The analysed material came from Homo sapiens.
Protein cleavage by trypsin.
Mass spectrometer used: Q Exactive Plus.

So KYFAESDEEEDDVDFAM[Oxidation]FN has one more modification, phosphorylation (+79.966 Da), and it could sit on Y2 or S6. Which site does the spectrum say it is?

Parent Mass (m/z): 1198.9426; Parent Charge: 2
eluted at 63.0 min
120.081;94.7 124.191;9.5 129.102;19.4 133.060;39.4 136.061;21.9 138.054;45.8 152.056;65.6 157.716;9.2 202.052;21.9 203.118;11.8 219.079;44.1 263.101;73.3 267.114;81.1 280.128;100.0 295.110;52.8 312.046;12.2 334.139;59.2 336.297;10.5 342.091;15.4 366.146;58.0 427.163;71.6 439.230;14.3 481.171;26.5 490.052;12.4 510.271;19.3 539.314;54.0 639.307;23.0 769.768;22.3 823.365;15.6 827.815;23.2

b3 at 439.230, b4 at 510.271 and b5 at 639.307 will fit S6 but will not fit Y2. The modified residue is S6: KYFAES[Phospho]DEEEDDVDFAM[Oxidation]FN.

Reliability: 0.99
Interpreted peaks: 280.13 is y2, 120.08 is imm F, 267.11 is int(M[Oxidation]F-CO), 263.10 is y2-NH3, 427.16 is y3, 334.14 is int(DFA), 366.15 is int(FAM[Oxidation]), 295.11 is int(M[Oxidation]F), 219.08 is int(AM[Oxidation]), 133.06 is y1, 481.17 is y4-NH3, 827.82 is b14-H3PO4²⁺, 639.31 is b5, 769.77 is b12²⁺, 510.27 is b4, 823.37 is b7-H3PO4, 439.23 is b3